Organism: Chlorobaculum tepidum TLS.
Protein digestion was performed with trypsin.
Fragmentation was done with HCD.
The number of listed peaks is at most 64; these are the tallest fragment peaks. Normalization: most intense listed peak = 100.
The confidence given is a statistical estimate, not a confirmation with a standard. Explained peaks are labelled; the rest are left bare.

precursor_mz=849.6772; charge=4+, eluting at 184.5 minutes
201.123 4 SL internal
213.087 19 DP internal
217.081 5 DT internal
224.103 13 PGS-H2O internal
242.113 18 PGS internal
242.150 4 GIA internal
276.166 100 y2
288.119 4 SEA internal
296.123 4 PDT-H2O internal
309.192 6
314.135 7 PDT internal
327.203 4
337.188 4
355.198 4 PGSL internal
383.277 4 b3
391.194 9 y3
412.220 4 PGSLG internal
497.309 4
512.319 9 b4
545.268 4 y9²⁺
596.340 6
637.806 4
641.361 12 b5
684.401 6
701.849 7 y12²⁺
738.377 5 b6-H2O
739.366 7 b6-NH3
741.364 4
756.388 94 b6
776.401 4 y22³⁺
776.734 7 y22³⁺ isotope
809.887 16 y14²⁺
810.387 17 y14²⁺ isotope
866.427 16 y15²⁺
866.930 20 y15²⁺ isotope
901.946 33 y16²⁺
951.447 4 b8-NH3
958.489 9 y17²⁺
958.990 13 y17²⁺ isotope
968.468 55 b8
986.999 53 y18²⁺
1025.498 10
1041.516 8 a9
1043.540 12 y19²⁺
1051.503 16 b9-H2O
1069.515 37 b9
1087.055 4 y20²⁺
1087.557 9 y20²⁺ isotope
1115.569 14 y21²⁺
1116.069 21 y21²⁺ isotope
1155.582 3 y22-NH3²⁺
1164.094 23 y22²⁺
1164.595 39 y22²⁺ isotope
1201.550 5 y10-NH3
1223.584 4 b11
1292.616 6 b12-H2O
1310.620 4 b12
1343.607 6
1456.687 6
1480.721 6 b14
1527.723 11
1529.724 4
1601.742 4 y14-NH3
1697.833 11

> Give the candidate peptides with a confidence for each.
RILEEDPDTPGSLGIAISEAIEQAVERDDTR
How sure: very high, 99%
Not ruled out: none found

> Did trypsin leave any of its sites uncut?
The sequence shows 2: after R1 and R27.

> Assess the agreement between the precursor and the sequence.
From the calculated m/z, 849.6786, an error of -1.6 ppm follows.

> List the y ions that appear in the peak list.
y2, y3, y9, y12, y14, y15, y16, y17, y18, y19, y20, y21 and y22.

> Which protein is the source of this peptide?
Tryptophan synthase beta chain (trpB-2, Q8KFX8), residues 195 to 225.